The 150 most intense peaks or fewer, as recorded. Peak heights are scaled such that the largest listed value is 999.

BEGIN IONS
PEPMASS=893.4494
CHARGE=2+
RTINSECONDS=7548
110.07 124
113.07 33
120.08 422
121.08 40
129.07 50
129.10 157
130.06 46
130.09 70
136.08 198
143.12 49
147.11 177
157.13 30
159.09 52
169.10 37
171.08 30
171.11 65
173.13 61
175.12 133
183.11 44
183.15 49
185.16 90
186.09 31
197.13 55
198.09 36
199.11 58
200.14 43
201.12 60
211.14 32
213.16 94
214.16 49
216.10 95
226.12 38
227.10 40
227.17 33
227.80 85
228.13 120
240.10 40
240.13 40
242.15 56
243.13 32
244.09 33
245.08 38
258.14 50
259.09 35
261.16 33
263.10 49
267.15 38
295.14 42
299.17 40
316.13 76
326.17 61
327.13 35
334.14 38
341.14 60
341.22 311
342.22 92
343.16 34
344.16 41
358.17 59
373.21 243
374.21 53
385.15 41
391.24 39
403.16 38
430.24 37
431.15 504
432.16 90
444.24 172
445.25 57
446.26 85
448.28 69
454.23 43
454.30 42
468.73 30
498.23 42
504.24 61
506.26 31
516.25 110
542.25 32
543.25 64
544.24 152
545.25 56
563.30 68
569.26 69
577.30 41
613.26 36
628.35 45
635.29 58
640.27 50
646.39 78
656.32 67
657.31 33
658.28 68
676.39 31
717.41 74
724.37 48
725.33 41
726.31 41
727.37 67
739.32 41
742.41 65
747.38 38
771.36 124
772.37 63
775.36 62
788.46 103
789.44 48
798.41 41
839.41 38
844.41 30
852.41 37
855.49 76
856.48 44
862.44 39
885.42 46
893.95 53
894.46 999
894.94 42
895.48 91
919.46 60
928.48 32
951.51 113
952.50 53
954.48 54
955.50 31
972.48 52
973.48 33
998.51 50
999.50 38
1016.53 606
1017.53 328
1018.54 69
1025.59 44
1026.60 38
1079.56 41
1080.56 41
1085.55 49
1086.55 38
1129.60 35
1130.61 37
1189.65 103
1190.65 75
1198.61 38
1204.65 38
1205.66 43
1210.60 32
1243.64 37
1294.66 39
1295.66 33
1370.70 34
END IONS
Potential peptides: unidentified
Measured neutral mass: 1784.884 Da

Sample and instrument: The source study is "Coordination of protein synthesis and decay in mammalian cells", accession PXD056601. Species of origin: Mus musculus. Protein digestion was performed with trypsin. Run on Orbitrap Exploris 480, fragmented with HCD.